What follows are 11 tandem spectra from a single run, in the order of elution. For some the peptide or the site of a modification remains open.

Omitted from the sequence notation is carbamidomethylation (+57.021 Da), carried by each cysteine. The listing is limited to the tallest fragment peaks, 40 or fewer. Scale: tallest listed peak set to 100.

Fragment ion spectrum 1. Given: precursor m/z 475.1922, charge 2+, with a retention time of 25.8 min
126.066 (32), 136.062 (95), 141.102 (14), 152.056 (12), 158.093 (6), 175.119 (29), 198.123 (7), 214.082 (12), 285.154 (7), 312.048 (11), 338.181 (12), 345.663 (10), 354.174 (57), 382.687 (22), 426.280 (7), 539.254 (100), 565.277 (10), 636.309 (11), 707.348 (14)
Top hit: SGS(+79.97)VSNYR
Estimated probability: 98%
Modifications: phosphorylation on S3; Precursor error: -0.4 ppm; Bond coverage: 3 of 7; Taxon: Homo sapiens; Stretches of unproven order: S1-V4, S5-N6
Ions assigned: y1 +R = 175.12; y2 +Y = 338.18; y4 +SN = 539.25; y1-NH3 = 158.09; y6-H3PO4 = 707.35; y6-H3PO4²⁺ = 354.17; y7-H3PO4²⁺ = 382.69; b3-H3PO4 = 214.08

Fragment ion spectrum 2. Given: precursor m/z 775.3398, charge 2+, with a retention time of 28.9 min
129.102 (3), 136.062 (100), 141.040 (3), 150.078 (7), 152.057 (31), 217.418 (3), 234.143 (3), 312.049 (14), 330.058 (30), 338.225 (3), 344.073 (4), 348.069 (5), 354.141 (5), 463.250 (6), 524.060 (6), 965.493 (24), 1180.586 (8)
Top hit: TS(+79.97)TGSASSSAAVAASSK
Estimated probability: 40%
Close rivals: T(+79.97)STGSASSSAAVAASSK (confidence 25%); TST(+79.97)GSASSSAAVAASSK (confidence 15%)
Taxon: Homo sapiens
Ions assigned (first sequence): y2 +SK = 234.14; y5 +AAS = 463.25; y11 = 965.49; y14 +GSA = 1180.59; y1-H2O = 129.10

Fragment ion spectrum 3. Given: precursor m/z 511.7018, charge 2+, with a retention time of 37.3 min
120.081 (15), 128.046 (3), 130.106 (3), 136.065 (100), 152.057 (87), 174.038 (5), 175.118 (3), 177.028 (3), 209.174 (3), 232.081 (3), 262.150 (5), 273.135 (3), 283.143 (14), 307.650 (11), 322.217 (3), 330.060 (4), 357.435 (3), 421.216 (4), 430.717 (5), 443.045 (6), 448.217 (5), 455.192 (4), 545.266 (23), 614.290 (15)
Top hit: YFS(+79.97)PGESR
Estimated probability: 99%
Modifications: phosphorylation on S3; Precursor error: -1.5 ppm; Bond coverage: 4 of 7; Taxon: Homo sapiens; Stretches of unproven order: Y1-S3, G5-E6
Ions assigned: y1 +R = 175.12; y2 +S = 262.15; y4 +GE = 448.22; y5 +P = 545.27; y5²⁺ = 273.14; y6-H3PO4 = 614.29; y6-H3PO4²⁺ = 307.65; a2 = 283.14; F immonium = 120.08

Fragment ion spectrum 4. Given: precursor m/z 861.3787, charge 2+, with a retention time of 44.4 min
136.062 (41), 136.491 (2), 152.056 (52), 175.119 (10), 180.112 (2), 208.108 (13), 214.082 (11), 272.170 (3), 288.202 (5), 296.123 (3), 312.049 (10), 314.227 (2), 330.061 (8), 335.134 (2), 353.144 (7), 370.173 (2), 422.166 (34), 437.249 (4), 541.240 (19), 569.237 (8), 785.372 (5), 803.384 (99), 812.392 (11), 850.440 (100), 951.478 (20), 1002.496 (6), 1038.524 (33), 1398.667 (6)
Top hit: QPSGS(+79.97)FSTPGSATYVR
Estimated probability: 85%
Modifications: phosphorylation on S5; Precursor error: -1.7 ppm; Bond coverage: 6 of 15; Taxon: Homo sapiens; Stretches of unproven order: Q1-G4, S5-F6, P9-T13, Y14-V15
Ions assigned: y1 +R = 175.12; y3 +YV = 437.25; y8 = 850.44; y9 +T = 951.48; y10 +S = 1038.52; b4 = 370.17; y14-H3PO4 = 1398.67; b2-H2O = 208.11; b3-NH3 = 296.12; b4-NH3 = 353.14; p-H3PO4²⁺ = 812.39

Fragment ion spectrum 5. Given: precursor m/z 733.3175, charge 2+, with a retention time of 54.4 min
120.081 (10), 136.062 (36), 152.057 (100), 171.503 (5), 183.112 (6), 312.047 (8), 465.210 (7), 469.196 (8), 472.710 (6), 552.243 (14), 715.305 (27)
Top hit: VS(+79.97)LEEIYSGCTK
Estimated probability: 90%
Modifications: phosphorylation on S2; Precursor error: -0.2 ppm; Bond coverage: 3 of 11; Stretches of unproven order: V1-I6, G9-K12
Ions assigned: y4 = 465.21; y5 +S = 552.24; y6 +Y = 715.31

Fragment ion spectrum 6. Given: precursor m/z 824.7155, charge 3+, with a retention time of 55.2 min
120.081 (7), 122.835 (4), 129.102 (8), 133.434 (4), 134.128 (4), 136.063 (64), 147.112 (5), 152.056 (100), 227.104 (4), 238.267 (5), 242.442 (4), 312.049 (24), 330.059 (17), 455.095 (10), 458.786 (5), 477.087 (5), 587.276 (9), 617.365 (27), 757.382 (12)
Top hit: RSDLDLGYEPEGSASPT(+79.97)PPYLK
Estimated probability: 25%
Close rivals: RSDLDLGYEPEGSAS(+79.97)PTPPYLK (confidence 20%); RSDLDLGY(+79.97)EPEGSASPTPPYLK (confidence 10%)
Ions assigned (first sequence): y1 +K = 147.11; y5 = 617.37; b5 = 587.28; b7 +LG = 757.38; y1-H2O = 129.10

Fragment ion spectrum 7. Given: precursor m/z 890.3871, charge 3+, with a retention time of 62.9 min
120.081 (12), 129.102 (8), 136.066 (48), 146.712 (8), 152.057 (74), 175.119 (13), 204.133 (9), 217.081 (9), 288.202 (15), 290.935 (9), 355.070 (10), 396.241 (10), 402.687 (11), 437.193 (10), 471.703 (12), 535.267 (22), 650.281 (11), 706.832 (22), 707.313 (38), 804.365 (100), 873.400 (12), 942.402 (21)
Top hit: SESGGLGVSM(+15.99)VEYVLSSS(+79.97)PGDSCLR
Estimated probability: 55%
Close rivals: SESGGLGVSM(+15.99)VEYVLS(+79.97)SSPGDSCLR (confidence 20%); SESGGLGVSM(+15.99)VEYVLSS(+79.97)SPGDSCLR (confidence 5%)
Taxon: Homo sapiens
Ions assigned (first sequence): y1 +R = 175.12; y2 +L = 288.20; y4 +SC = 535.27; y6 +GD = 707.31; y7 +P = 804.37; y7²⁺ = 402.69; b2 +SE = 217.08; y8-H3PO4²⁺ = 437.19

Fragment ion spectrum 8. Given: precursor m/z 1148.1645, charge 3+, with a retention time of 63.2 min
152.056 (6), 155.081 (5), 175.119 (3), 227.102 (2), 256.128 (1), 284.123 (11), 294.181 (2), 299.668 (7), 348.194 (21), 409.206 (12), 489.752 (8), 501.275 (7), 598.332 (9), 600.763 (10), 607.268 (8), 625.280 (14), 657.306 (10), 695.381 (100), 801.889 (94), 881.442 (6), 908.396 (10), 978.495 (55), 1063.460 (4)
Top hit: DPDS(+79.97)NPYSLLDTSEPEPPVDSEPGEPPPASAR
Estimated probability: 15%
Close rivals: DPDSNPYSLLDTS(+79.97)EPEPPVDSEPGEPPPASAR (confidence 15%); DPDSNPYS(+79.97)LLDTSEPEPPVDSEPGEPPPASAR (confidence 10%); DPDSNPY(+79.97)SLLDTSEPEPPVDSEPGEPPPASAR (confidence 10%)
Ions assigned (first sequence): y1 +R = 175.12; y5 = 501.28; y6 +P = 598.33; y6²⁺ = 299.67; y7 +P = 695.38; y7²⁺ = 348.19; y9 +GE = 881.44; y10 +P = 978.50; y10²⁺ = 489.75; y16²⁺ = 801.89; int. PG = 155.08; int. EP = 227.10; int. PAS = 256.13; int. EPG = 284.12; int. PPV = 294.18; int. PPVD = 409.21; int. PPVDSE = 625.28

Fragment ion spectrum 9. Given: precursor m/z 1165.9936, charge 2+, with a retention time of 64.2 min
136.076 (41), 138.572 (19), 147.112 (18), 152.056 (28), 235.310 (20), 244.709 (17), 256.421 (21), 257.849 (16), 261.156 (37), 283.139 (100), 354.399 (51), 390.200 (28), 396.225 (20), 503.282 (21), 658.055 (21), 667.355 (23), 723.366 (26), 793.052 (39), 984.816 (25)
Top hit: S(+79.97)AYPGQITSNMFCAGYLEGGK
Estimated probability: 40%
Close rivals: SAY(+79.97)PGQITSNMFCAGYLEGGK (confidence 20%); SAYPGQITS(+79.97)NMFCAGYLEGGK (confidence 15%); SAYPGQIT(+79.97)SNMFCAGYLEGGK (confidence 10%)
Taxon: Bos taurus
Ions assigned (first sequence): y1 +K = 147.11; y3 +GG = 261.16; y4 +E = 390.20; y5 +L = 503.28; y7 +GY = 723.37; int. PGQ = 283.14; int. PGQI = 396.23; Y immonium = 136.08

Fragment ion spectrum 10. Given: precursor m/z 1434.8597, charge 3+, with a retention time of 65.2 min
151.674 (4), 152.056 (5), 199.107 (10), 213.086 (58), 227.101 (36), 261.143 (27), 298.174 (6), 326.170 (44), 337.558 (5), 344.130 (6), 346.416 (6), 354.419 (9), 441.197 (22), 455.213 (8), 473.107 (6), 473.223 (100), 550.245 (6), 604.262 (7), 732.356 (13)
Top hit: FSEM(+15.99)MNNMGGDEDVDLPEVDGADDDSQDS(+79.97)DDEKMPDLE
Estimated probability: 20%
Close rivals: FSEM(+15.99)MNNMGGDEDVDLPEVDGADDDS(+79.97)QDSDDEKMPDLE (confidence 15%); FS(+79.97)EM(+15.99)MNNMGGDEDVDLPEVDGADDDSQDSDDEKMPDLE (confidence 10%); FS(+79.97)EMM(+15.99)NNMGGDEDVDLPEVDGADDDSQDSDDEKMPDLE (confidence 10%)
Ions assigned (first sequence): y2 +LE = 261.14; y4 +PD = 473.22; y5 +M = 604.26; y6 +K = 732.36; y4-H2O = 455.21; int. PE-CO = 199.11; int. PD = 213.09; int. PE = 227.10; int. DLP = 326.17; int. MPD = 344.13; int. PEVD = 441.20

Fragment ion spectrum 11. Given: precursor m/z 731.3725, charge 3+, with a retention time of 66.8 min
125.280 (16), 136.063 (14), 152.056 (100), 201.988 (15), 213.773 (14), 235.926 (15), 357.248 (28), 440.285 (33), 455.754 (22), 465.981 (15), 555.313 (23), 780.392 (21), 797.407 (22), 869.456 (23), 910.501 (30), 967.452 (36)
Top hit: ILQEAQNLMALTNVDT(+79.97)PLK
Estimated probability: 90%
Modifications: phosphorylation on T16; Precursor error: -0.1 ppm; Bond coverage: 5 of 18; Taxon: Homo sapiens; Stretches of unproven order: I1-A5, Q6-N7, M9-L11, T12-T16, P17-K19
Ions assigned: y3 +PLK = 357.25; y8 = 967.45; b5 = 555.31; b7 +QN = 797.41; b8 +L = 910.50; y4-H3PO4 = 440.29; b7-NH3 = 780.39

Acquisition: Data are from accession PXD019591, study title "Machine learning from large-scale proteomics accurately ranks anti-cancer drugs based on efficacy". Biological source: Homo sapiens. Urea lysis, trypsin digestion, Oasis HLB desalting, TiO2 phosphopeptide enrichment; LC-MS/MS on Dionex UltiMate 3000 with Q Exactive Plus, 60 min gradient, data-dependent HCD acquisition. The sample: material: cancer cell line. enzyme=trypsin. Instrument: Q Exactive Plus.